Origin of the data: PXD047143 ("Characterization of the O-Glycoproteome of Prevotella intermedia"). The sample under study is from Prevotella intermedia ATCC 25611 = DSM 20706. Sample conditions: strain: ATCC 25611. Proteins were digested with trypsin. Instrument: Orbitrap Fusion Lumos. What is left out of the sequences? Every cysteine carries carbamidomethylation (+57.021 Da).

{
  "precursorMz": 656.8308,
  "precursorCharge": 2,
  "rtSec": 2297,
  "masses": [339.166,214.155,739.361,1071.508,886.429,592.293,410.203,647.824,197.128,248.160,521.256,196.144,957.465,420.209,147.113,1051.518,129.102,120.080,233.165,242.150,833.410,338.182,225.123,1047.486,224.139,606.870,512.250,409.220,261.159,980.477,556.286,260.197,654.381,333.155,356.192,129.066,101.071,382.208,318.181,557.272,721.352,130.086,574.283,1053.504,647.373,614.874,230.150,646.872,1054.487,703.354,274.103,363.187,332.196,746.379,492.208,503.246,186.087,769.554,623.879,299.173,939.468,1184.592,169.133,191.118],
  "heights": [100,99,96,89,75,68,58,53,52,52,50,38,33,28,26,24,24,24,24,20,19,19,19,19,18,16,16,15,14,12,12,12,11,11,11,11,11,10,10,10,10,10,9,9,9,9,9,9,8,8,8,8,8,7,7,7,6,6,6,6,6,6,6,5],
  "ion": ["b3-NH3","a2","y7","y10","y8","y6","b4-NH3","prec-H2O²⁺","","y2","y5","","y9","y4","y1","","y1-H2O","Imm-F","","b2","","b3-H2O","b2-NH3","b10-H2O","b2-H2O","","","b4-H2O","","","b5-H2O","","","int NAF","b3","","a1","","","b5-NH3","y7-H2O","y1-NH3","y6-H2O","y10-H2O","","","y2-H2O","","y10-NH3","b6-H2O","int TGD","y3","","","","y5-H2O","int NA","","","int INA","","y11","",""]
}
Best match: QINAFFATGDTK (99%)
Mods: none; Explained intensity: 77%; Bond coverage: 11 of 11; Order not shown by the fragments: none